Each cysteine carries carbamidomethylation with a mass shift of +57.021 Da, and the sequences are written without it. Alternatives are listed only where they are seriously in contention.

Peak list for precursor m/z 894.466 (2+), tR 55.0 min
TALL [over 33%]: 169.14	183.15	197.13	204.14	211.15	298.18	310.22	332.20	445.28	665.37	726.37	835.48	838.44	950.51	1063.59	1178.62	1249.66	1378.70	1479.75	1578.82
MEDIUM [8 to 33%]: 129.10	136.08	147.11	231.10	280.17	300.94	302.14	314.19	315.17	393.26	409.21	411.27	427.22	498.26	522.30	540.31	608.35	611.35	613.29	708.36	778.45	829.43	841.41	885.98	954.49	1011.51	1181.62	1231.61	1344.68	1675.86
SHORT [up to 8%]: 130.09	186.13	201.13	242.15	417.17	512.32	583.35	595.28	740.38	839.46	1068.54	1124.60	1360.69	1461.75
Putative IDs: none found
Measured neutral mass: 1786.917 Da

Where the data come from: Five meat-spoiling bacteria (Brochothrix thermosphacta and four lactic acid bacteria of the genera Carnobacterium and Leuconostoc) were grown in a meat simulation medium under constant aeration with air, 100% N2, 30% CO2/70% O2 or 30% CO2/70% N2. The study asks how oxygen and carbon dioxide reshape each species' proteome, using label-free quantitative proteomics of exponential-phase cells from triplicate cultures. The sample: material: bacterial cells; medium: meat simulation medium; time: exponential growth phase. The proteins had been digested by trypsin. Mass spectrometer: Q Exactive HF-X. Fragmentation method: HCD.